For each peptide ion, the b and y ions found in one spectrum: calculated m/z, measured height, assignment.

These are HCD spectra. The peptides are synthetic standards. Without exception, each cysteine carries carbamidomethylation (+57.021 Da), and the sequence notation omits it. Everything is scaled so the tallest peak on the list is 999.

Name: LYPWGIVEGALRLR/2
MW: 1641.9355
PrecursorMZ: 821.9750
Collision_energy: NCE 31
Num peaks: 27
175.119 102 y1
277.155 55 b2
288.203 28 y2
374.207 15 b3
444.304 8 y3
457.283 8 y8²⁺
542.335 28 y10²⁺
557.388 6 y4
560.287 4 b4
617.308 18 b5
628.425 7 y5
635.375 17 y11²⁺
678.377 5 b12²⁺
683.901 999 y12²⁺
685.447 120 y6
730.392 26 b6
765.433 106 y13²⁺
814.489 48 y7
829.461 8 b7
913.558 58 y8
958.503 15 b8
1026.642 15 y9
1083.663 51 y10
1269.743 22 y11
1355.747 15 b12
1366.795 48 y12
1468.831 20 b13

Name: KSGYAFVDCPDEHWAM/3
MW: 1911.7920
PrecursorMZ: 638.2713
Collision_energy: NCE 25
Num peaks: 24
150.058 564 y1
221.095 93 y2
377.200 89 b7²⁺
434.714 183 b8²⁺
436.219 62 b4
443.182 532 y7²⁺
507.256 222 b5
514.729 89 b9²⁺
523.197 287 y8²⁺
544.234 50 y4
580.710 42 y9²⁺
630.245 35 y10²⁺
654.325 766 b6
673.276 80 y5
753.393 456 b7
753.820 111 b13²⁺
788.303 95 y6
846.859 166 b14²⁺
868.420 577 b8
882.378 609 b15²⁺
885.356 999 y7
1028.451 243 b9
1045.387 77 y8
1160.414 143 y9

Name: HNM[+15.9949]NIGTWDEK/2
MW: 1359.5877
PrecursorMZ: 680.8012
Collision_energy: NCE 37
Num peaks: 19
147.113 612 y1
252.109 999 b2
276.155 704 y2
391.182 465 y3
399.145 68 b3
513.187 205 b4
555.250 21 y9²⁺
577.262 320 y4
626.271 240 b5
678.309 133 y5
683.293 128 b6
735.331 485 y6
784.341 115 b7
848.415 142 y7
962.458 137 y8
970.420 26 b8
1085.447 54 b9
1109.493 36 y9
1223.536 63 y10

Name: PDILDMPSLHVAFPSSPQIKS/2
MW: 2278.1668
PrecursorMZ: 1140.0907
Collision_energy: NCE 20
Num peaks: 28
213.087 73 b2
234.145 75 y2
326.171 90 b3
439.255 61 b4
554.282 503 b5
572.340 283 y5
659.372 51 y6
685.323 360 b6
797.933 61 y15²⁺
843.457 999 y8
863.453 452 y16²⁺
920.967 85 y17²⁺
966.980 146 b18²⁺
977.509 111 y18²⁺
982.491 120 b9
990.525 257 y9
1023.522 307 b19²⁺
1034.051 389 y19²⁺
1061.563 292 y10
1087.569 615 b20²⁺
1119.550 153 b10
1160.631 165 y11
1218.619 256 b11
1289.656 232 b12
1297.690 264 y12
1436.724 586 b13
1594.859 364 y15
1707.841 102 b16

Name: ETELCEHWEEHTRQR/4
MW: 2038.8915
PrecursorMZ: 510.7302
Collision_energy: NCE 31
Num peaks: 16
175.119 66 y1
231.098 54 b2
349.196 108 y5²⁺
413.718 133 y6²⁺
426.874 264 y9³⁺
469.889 95 y10³⁺
478.239 202 y7²⁺
523.232 999 y11³⁺
560.927 793 y12³⁺
571.279 610 y8²⁺
603.941 187 y13³⁺
637.624 55 y14³⁺
639.808 490 y9²⁺
704.329 298 y10²⁺
784.345 351 y11²⁺
840.887 67 y12²⁺

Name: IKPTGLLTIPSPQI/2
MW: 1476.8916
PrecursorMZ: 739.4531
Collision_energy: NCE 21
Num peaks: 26
132.102 5 y1
242.186 196 b2
260.160 23 y2
357.213 685 y3
440.287 7 b4
444.245 49 y4
497.308 14 b5
541.298 999 y5
561.350 8 b11²⁺
609.876 32 b12²⁺
610.392 128 b6
654.382 141 y6
673.906 382 b13²⁺
682.911 46 y13²⁺
723.476 129 b7
755.430 56 y7
824.524 163 b8
868.514 79 y8
937.608 871 b9
981.598 6 y9
1034.661 30 b10
1038.619 13 y10
1121.693 424 b11
1218.746 29 b12
1236.720 240 y12
1346.804 15 b13